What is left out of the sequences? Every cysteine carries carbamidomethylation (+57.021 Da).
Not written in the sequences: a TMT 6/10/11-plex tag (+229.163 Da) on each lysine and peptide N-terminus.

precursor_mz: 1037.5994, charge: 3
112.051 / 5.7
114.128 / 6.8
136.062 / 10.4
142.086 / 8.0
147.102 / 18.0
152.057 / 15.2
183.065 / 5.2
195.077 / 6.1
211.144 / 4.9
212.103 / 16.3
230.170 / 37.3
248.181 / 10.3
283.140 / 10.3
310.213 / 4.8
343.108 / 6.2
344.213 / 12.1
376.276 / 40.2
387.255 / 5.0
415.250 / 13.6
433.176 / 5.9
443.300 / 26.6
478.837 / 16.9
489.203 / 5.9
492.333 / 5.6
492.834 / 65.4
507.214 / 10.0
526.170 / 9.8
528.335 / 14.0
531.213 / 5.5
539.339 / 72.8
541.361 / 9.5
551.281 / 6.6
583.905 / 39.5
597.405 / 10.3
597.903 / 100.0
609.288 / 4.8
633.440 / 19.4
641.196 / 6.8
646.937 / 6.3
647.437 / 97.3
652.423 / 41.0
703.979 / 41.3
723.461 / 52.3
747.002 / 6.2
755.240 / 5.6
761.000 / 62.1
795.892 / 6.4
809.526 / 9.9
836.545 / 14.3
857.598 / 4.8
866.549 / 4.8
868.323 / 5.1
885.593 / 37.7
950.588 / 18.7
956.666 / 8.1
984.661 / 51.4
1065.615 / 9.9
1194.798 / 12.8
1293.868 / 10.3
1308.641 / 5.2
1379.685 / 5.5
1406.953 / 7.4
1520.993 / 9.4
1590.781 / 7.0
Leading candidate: NAIKVPIVINPNAY[+79.9663]DNLAIYK (0.99)
Mods: phosphorylation on Y14; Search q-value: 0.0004; Source protein: Inactive tyrosine-protein kinase PEAK1 (PEAK1, Q9H792); Taxon: Homo sapiens; Observed mass: 3109.776 Da
Identified fragments: int PI (211.144) | int NP (212.103) | intact tag (230.170) | int PNA (283.140) | int VPI (310.213) | b1 (344.213) | y1 (376.276) | a2 (387.255) | b2 (415.250) | b4²⁺ (443.300) | b5²⁺ (492.834) | int PNAY[+79.9663] (526.170) | b3 (528.335) | y2 (539.339) | b6²⁺ (541.361) | b7²⁺ (597.903) | int PNAY[+79.9663]D (641.196) | b8²⁺ (647.437) | y3 (652.423) | b9²⁺ (703.979) | y4 (723.461) | int PNAY[+79.9663]DN (755.240) | b10²⁺ (761.000) | y11²⁺ (795.892) | b11²⁺ (809.526) | y5 (836.545) | a4 (857.598) | b12²⁺ (866.549) | b4 (885.593) | y6 (950.588) | a5 (956.666) | b5 (984.661) | y7 (1065.615) | b7 (1194.798) | b8 (1293.868) | y8 (1308.641) | y9 (1379.685) | b9 (1406.953) | b10 (1520.993) | y11 (1590.781)

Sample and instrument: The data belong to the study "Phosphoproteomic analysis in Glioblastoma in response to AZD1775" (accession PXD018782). The sample analysed here came from Homo sapiens. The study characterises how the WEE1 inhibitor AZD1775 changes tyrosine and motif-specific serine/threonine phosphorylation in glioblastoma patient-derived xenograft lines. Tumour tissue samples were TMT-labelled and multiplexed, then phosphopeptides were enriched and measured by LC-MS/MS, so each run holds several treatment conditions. Experimental condition: strain: patient-derived xenograft line GBM22; material: glioblastoma xenograft tumour tissue; health: glioblastoma; method: TMT10plex labelling. Digestion enzyme: trypsin. Fragmentation technique: HCD.